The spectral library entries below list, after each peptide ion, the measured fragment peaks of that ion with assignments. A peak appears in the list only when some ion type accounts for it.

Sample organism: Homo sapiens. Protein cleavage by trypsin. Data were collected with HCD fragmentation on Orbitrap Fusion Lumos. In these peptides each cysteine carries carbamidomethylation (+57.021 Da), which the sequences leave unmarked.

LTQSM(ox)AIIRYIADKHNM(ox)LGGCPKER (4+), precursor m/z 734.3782
- 110.071[290] (imm H)
- 175.119[389] (y1)
- 187.144[999] (a2)
- 197.129[210] (b2-H2O)
- 215.140[480] (b2)
- 230.114[207] (int(TQ))
- 252.109[152] (int(HN))
- 325.188[132] (b3-H2O)
- 529.311[358] (y4)
- 625.809[395] (y11-CH4SO++)
- 657.808[597] (y11++)
- 689.347[122] (y5)
- 689.856[444] (y12-CH4SO++)
- 721.856[803] (y12++)
- 746.362[199] (y6)
- 786.743[182] (y20+++)
- 787.080[290] (y20+++ isotope)
- 803.384[959] (y7)
- 864.775[549] (y22+++)
- 865.108[959] (y22+++ isotope)
- 898.467[128] (y8-H2O)
- 907.453[372] (y23+++)
- 916.471[650] (y8)
- 941.136[206] (y24+++)
- 999.509[415] (y9-CH4SO)
- 1063.509[208] (y9)
- 1113.545[582] (y10-CH4SO)
- 1177.546[387] (y10)
Probability correct: 99%